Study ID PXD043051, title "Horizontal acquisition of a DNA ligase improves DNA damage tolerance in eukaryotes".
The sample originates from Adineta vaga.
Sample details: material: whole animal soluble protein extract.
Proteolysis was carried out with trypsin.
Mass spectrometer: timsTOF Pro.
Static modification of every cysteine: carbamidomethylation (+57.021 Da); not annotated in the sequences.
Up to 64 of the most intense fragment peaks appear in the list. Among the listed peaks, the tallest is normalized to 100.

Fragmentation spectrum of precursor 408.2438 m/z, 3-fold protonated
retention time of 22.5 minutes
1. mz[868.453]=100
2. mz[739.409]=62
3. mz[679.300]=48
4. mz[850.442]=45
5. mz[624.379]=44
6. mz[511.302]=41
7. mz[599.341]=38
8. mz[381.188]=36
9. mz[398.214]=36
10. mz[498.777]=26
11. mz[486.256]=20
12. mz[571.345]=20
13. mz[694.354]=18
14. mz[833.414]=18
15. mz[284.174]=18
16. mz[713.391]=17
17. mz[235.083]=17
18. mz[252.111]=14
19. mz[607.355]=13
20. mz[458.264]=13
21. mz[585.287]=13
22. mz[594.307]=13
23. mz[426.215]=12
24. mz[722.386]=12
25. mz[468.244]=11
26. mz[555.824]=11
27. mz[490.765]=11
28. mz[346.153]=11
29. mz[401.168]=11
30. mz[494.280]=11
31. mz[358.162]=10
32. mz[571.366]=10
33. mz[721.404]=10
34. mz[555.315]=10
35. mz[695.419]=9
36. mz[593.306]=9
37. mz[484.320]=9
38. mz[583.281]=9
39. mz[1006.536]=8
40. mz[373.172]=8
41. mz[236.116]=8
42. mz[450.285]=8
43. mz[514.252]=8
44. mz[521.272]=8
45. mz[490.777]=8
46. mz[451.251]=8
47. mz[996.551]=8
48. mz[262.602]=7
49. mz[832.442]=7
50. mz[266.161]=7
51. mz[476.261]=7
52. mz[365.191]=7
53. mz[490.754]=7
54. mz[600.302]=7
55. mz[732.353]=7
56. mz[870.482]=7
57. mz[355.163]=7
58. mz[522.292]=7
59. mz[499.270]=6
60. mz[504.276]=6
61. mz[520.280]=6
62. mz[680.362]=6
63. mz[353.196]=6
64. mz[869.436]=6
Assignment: ILKEDLLNHK
Confidence in the match: 0.99
Next best: none close
Modified residues: none; Molecular formula: C55H95N15O16; Precursor error: +1.2 ppm; Intensity explained: 61%; Cleavages seen: 8 of 9; Observed mass: 1221.710 Da; Order not shown by the fragments: H9-K10
Ion assignments:
  252.11 int. NH
  266.16 y2-H2O+
  284.17 y2+
  355.16 int. KED-H2O
  358.16 int. EDL
  365.19 int. LNH
  373.17 int. KED
  381.19 y3-NH3+
  398.21 y3+
  426.22 y7-NH3++
  484.32 b4+
  486.26 int. LKED
  494.28 y4-NH3+
  498.78 y8++
  511.30 y4+
  555.32 y9++
  571.35 a5+
  599.34 b5+
  607.36 y5-NH3+
  624.38 y5+
  721.40 y6-H2O+
  722.39 y6-NH3+
  739.41 y6+
  850.44 y7-H2O+
  868.45 y7+
  996.55 y8+